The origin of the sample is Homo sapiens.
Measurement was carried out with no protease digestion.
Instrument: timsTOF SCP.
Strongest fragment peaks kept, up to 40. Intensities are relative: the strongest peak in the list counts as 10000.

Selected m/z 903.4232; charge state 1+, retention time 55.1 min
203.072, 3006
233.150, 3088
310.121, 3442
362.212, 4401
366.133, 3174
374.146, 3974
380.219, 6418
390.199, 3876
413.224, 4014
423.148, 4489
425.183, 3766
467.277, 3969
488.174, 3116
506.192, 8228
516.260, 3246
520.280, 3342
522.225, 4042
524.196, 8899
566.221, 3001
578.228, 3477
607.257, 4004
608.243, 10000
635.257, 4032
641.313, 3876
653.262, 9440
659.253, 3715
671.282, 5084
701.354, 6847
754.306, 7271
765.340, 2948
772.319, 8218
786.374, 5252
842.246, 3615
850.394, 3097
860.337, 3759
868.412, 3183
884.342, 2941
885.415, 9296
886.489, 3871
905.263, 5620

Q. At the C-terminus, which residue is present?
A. Leucine or isoleucine, i.e. L/I.

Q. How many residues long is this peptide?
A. It contains 8 residues.

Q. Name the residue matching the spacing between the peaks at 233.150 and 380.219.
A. The difference is 147.069, which corresponds to phenylalanine (F), residue mass 147.068.

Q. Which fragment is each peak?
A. 203.072 (b2) | 233.150 (y2) | 362.212 (y3-H2O) | 366.133 (b3) | 380.219 (y3) | 423.148 (b4) | 506.192 (b5-H2O) | 520.280 (y5-H2O) | 524.196 (b5) | 653.262 (b6-H2O) | 671.282 (b6) | 701.354 (y6) | 754.306 (b7-H2O) | 772.319 (b7) | 885.415 (parent-H2O)

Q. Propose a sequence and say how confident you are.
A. DSYGTFTI (confidence 99%)